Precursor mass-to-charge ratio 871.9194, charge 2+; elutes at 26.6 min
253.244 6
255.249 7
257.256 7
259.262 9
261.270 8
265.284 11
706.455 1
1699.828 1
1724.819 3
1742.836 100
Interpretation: (+304.21)-C(+57.02)ANVNNSSTTSQR
Assignment confidence: 60%
Measured neutral mass: 1741.824 Da
Peak labels:
- precursor, 1742.836

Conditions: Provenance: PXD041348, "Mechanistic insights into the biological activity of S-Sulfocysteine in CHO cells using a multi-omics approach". Sample organism: Cricetulus griseus. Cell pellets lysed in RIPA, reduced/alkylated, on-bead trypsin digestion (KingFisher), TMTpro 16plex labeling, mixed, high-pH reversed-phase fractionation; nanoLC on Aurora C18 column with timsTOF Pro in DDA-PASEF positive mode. Experimental condition: run type: fraction series; strain: CHO-K1 GS; material: cells; extract: tryptic peptides, high pH reversed-phase fraction; fraction: fraction 2. Peptides were generated by digestion with trypsin. Run on timsTOF Pro.